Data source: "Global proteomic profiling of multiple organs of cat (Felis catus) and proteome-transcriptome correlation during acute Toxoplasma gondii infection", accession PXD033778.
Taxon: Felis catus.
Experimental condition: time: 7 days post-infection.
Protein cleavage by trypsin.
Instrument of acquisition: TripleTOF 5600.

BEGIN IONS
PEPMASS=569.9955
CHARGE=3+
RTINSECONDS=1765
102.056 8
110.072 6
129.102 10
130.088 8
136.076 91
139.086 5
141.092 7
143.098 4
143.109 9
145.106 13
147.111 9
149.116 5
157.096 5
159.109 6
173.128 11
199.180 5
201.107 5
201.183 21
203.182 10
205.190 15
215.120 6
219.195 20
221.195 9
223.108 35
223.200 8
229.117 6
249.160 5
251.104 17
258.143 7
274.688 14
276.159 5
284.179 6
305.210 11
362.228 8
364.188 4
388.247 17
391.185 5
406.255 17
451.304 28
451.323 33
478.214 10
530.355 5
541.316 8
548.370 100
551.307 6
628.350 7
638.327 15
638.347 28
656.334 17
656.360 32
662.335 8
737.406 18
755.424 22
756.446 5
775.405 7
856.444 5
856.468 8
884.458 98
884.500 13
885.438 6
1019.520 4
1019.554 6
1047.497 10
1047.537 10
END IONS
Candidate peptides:
  (itraq8)-TYSVEYLPK(itraq8), high
PTMs: an iTRAQ 8-plex tag on the N-terminus and an iTRAQ 8-plex tag on K9
Calculated monoisotopic mass: 1706.9704 Da
Error: -3.4 ppm
Cleavages seen: 7 of 8
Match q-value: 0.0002
Protein's organism: Felis catus
Observed mass: 1706.965 Da
Ions assigned: y2 at 548.370 | b5 at 884.458 | Imm-Y at 136.076 | internal YS-CO at 223.108 | y1 at 451.323 | b3 at 656.360 | b3-H2O at 638.347 | b4 at 755.424 | b4-H2O at 737.406 | internal YS at 251.104 | b1 at 406.255 | y2++ at 274.688 | whole tag at 305.210 | b6 at 1047.537 | a5 at 856.468 | Imm-E at 102.056 | a3 at 628.350 | b2-H2O at 551.307 | internal VE at 229.117